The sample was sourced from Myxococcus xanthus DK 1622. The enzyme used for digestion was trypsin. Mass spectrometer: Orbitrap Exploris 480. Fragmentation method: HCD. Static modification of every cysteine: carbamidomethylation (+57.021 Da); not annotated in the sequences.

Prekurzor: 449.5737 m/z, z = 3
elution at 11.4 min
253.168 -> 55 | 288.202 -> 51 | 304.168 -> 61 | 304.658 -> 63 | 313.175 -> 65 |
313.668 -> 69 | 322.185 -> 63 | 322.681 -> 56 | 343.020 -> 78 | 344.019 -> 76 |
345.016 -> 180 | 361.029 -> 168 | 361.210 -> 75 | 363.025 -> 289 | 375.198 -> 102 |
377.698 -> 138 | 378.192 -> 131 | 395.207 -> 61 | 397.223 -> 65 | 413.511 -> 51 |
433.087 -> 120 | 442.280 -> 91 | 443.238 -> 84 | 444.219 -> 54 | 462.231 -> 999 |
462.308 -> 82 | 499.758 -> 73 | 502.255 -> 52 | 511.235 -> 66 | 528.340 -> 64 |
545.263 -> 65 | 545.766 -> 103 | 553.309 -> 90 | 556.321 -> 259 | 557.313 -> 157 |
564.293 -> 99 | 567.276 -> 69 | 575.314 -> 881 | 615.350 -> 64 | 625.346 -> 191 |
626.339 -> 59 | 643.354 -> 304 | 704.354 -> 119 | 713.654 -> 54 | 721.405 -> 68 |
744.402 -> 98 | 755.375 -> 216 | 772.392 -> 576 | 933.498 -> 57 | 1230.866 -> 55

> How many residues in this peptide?
Number of residues: 12.

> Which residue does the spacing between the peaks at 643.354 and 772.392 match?
The observed gap, 129.038, agrees with the residue mass of glutamate (E), 129.043.

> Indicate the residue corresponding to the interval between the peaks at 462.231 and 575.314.
Between the peaks lies a gap of 113.083, matching leucine or isoleucine (L/I), for which the residue mass is 113.084.

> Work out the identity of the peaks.
253.168 (b2-NH3); 313.175 (b6-H2O++); 313.668 (b6-NH3++); 322.185 (b6++); 375.198 (y3); 377.698 (b7-H2O++); 378.192 (b7-NH3++); 442.280 (b4); 443.238 (b8++); 444.219 (y4-H2O); 462.231 (y4); 556.321 (b5); 557.313 (y5-H2O); 575.314 (y5); 625.346 (b6-H2O); 643.354 (b6); 704.354 (y6); 744.402 (a7); 755.375 (b7-NH3); 772.392 (b7)

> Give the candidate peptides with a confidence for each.
LRATNSELSEAR [99%]

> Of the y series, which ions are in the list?
y3, y4, y5 and y6.